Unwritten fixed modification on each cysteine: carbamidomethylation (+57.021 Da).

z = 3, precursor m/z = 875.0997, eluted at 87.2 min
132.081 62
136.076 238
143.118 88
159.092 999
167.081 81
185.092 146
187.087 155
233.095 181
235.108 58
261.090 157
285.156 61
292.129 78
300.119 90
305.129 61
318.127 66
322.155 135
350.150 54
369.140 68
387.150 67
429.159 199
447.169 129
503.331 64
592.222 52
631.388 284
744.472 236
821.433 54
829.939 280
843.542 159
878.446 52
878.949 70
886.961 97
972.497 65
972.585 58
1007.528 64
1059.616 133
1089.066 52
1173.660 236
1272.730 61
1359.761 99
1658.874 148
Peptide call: EMWYAGINPSDSVNSEVLGATRVK [99%]
Modifications: none | Mass error: +0.9 ppm | Matched intensity: 91% | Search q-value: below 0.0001 | Species: Mus musculus | Observed mass: 2622.277 Da | Stretches of unproven order: E1-M2, A5-I7, P9-D11, G19-A20, T21-K24
Peaks accounted for:
132.081 62 none
136.076 238 Imm-Y
143.118 88 none
159.092 999 Imm-W
167.081 81 internal-PS-H2O
185.092 146 internal-PS
187.087 155 none
233.095 181 a2
235.108 58 internal-YA
261.090 157 b2
285.156 61 internal-GIN
292.129 78 internal-YAG
300.119 90 internal-PSD
305.129 61 none
318.127 66 internal-MW
322.155 135 internal-WY-CO
350.150 54 internal-WY
369.140 68 none
387.150 67 internal-PSDS
429.159 199 b3-H2O
447.169 129 b3
503.331 64 y4
592.222 52 b4-H2O
631.388 284 y6
744.472 236 y7
821.433 54 y16-NH3++
829.939 280 y16++
843.542 159 y8
878.446 52 y17-NH3++
878.949 70 y17-NH3++ isotope
886.961 97 y17++
972.497 65 none
972.585 58 y9
1007.528 64 y20++
1059.616 133 y10
1089.066 52 y21++
1173.660 236 y11
1272.730 61 y12
1359.761 99 y13
1658.874 148 y16

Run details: Sampled organism(s): Mus musculus. Recorded for this sample: fraction: SAX fraction pH 3. Peptides were generated by digestion with trypsin. Fragmentation was done with HCD.